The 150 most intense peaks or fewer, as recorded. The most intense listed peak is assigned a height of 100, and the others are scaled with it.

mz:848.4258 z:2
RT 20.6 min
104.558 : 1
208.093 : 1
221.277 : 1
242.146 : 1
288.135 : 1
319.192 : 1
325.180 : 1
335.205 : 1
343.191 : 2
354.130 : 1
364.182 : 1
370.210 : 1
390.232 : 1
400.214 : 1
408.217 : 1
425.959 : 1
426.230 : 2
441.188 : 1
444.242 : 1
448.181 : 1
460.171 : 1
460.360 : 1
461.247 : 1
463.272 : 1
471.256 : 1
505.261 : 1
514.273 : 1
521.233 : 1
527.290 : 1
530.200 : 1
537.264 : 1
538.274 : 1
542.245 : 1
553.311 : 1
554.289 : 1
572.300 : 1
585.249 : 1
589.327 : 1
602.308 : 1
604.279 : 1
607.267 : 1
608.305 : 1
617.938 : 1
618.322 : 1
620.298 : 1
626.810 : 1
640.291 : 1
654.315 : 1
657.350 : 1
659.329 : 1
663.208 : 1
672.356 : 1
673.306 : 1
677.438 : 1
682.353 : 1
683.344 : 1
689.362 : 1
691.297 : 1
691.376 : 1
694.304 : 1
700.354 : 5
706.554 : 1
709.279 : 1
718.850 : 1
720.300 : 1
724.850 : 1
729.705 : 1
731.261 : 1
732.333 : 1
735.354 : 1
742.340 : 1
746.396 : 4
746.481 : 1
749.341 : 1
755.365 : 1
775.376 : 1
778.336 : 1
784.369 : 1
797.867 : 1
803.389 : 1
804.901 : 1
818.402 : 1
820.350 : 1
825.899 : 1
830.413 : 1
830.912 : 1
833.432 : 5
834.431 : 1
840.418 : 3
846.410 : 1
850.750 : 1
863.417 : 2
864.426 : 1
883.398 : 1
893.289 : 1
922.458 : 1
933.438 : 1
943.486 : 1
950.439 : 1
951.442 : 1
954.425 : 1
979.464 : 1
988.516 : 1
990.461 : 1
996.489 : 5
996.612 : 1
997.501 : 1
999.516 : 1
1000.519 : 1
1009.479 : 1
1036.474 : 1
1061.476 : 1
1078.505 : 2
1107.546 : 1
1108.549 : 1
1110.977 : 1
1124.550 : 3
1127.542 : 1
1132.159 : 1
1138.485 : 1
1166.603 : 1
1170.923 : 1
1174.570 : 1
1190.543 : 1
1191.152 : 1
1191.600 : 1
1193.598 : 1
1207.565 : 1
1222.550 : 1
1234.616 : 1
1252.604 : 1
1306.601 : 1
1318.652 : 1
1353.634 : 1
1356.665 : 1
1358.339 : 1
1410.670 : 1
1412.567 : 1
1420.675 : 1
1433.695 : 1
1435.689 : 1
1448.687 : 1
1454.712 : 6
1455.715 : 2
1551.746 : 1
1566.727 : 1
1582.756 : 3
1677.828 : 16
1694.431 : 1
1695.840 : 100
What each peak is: b2 (242.146) | y3 (319.192) | b3-H2O (325.180) | b3 (343.191) | y4 (390.232) | y9-H2O++ (408.217) | b4-H2O (426.230) | b4 (444.242) | y5 (505.261) | int(TQQY) (521.233) | b5-H2O (554.289) | b5 (572.300) | y12++ (626.810) | y7-NH3 (672.356) | b6-H2O (682.353) | b6 (700.354) | y14-H2O++ (718.850) | y8 (746.396) | y9 (833.432) | y9 13C (834.431) | b7 (863.417) | b7 13C (864.426) | a8 (922.458) | b8 (950.439) | b8 13C (951.442) | y10-NH3 (979.464) | y10 (996.489) | y10 13C (997.501) | b10-NH3 (1061.476) | b10 (1078.505) | y11 (1124.550) | b11-NH3 (1174.570) | b11 (1191.600) | y12 (1252.604) | b12 (1306.601) | b14 (1448.687) | y14 (1454.712) | y14 13C (1455.715) | y15 (1582.756) | precursor (1695.840)
Hits:
1. LQTTQQYSGALDAATK (prob. 0.99)
Modifications: none
Molecular formula: C72H118N20O27
Monoisotopic mass: 1694.8475 Da
Precursor mass error: -6.2 ppm
Explained intensity: 75%
Cleavages seen: 13 of 15
Protein match: Mitochondrial carnitine/acylcarnitine carrier protein (PDIGIT_LOCUS12117, A0A9W4UN18)
Residues: 45-60
Taxon: Periconia digitata
Observed mass: 1694.837 Da
Order taken from the database: G9-A10, T15-K16

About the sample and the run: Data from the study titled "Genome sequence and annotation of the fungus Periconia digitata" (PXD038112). Origin (species): Periconia digitata. Recorded for this sample: strain: Y3 (CNCM I-4278); material: mycelium. Enzyme used for proteolysis: trypsin. Measured on timsTOF Pro.